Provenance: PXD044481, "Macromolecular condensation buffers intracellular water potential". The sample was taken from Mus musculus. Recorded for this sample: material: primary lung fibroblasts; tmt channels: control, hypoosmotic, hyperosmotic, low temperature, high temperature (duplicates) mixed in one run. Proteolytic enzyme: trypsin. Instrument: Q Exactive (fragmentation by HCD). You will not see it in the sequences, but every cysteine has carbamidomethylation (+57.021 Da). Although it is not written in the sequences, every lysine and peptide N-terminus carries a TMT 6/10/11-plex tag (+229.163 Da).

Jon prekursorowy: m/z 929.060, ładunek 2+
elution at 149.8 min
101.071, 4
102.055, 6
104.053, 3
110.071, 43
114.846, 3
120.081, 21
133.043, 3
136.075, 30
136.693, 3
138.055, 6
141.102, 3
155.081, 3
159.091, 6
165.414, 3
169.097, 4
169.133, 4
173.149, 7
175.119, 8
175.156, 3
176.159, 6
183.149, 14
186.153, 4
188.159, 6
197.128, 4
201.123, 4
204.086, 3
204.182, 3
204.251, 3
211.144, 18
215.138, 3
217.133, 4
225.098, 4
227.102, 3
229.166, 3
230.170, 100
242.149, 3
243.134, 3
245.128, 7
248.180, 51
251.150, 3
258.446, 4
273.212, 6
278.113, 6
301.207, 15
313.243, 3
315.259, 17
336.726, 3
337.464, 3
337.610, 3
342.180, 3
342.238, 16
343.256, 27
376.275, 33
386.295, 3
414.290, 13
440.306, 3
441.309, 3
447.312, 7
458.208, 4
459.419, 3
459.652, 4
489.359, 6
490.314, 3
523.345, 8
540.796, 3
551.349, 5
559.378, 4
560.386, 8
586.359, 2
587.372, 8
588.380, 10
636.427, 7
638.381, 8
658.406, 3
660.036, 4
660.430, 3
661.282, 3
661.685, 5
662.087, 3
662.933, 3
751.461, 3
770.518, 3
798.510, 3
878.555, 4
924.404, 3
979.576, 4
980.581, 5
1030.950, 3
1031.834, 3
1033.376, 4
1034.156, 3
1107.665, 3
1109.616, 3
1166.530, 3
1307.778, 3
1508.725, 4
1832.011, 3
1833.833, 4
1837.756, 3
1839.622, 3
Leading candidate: ALHSILDEILFK - confident
Chemical formula: C82[13C]8H147N17[15N]2O22; Intensity explained: 37%; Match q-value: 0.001; From protein: IQ calmodulin-binding motif-containing protein 1 (Iqcb1, Q8BP00); Residues: 206-217; Species: Mus musculus; Measured neutral mass: 1856.105 Da
Annotation:
immonium E 102.055
immonium H 110.071
immonium F 120.081
whole tag 230.170
a1 273.212
b1 301.207
y1 376.275
a2 386.295
b2 414.290
y2 523.345
b3 551.349
y3 636.427
b4 638.381
b5 751.461
y5 878.555
b7 979.576